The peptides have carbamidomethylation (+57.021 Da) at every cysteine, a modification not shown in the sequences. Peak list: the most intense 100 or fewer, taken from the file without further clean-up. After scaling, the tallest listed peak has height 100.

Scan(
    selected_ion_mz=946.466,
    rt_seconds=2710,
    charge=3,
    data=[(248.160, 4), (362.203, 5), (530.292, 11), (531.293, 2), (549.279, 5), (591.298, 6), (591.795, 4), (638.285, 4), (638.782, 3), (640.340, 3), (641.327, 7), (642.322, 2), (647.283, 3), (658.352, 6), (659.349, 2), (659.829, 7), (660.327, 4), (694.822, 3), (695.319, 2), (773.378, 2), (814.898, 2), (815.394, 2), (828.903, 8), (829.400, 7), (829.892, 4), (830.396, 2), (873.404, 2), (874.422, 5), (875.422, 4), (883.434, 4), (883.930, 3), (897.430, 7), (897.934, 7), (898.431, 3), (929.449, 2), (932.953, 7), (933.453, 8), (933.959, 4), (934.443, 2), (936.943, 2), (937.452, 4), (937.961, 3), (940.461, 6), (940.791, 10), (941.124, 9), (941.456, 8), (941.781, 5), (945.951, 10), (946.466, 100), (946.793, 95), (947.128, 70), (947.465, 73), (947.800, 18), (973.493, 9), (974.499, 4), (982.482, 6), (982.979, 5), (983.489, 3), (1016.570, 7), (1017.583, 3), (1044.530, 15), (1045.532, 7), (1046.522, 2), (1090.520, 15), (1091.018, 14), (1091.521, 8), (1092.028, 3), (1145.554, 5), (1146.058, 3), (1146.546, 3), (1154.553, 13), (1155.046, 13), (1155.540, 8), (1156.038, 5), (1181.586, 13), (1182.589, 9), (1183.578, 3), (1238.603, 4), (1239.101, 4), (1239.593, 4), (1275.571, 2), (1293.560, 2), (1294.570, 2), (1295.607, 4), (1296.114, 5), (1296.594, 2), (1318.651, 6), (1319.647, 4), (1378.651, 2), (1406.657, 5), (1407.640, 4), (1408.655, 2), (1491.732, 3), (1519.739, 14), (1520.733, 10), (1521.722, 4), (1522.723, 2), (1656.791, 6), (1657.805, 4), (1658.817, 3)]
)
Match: YAASRPPCSMATIIHHAVTDQPANTK, probability 99%
Bonds covered: 13 of 25
What each peak is: precursor+++ (946.466), precursor+++ M+1 (946.793), precursor+++ M+3 (947.465), precursor+++ M+2 (947.128), y10 (1044.530), b20++ (1090.520), b20++ M+1 (1091.018), b14 (1519.739), b21++ M+1 (1155.046), b21++ (1154.553), y11 (1181.586), y5 (530.292), b14 M+1 (1520.733), precursor-H2O+++ M+1 (940.791), y9 (973.493), y11 M+1 (1182.589), precursor-H2O+++ M+2 (941.124), b15++ (828.903), b17++ M+1 (933.453), b20++ M+2 (1091.521), precursor-H2O+++ M+3 (941.456), b21++ M+2 (1155.540), b15++ M+1 (829.400), b17++ (932.953), b16++ (897.430), y12++ (659.829), y10 M+1 (1045.532), y6-NH3 (641.327), b16++ M+1 (897.934), b18++ (982.482), y12 (1318.651), y6 (658.352), y11++ (591.298), b15 (1656.791), precursor-H2O+++ (940.461), b21++ M+3 (1156.038), y8 (874.422), b5 (549.279), b18++ M+1 (982.979), b13 (1406.657), b24++ M+1 (1296.114), y3 (362.203), b21-H2O++ (1145.554), b15 M+1 (1657.805), b17++ M+2 (933.959), b23++ M+1 (1239.101), y2 (248.160), y9 M+1 (974.499), b23++ M+2 (1239.593), y12 M+1 (1319.647), y11++ M+1 (591.795), y12++ M+1 (660.327), b23++ (1238.603), b24++ (1295.607), y8 M+1 (875.422), b12-H2O++ (638.285), b16++ M+2 (898.431), b18++ M+2 (983.489), b15 M+2 (1658.817), b21-H2O++ M+1 (1146.058), b20++ M+3 (1092.028), b12++ (647.283), b13-H2O++ (694.822), y6-H2O (640.340), b12-H2O++ M+1 (638.782), a14 (1491.732), b13-H2O++ M+1 (695.319), b12 M+1 (1294.570), y7 (773.378), b12 (1293.560), y5 M+1 (531.293), b12-H2O (1275.571), a13 (1378.651)

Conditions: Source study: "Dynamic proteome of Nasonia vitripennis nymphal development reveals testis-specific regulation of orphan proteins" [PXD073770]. Biological source: Nasonia vitripennis. The digest was prepared with trypsin. Note that the instrument was Q Exactive HF.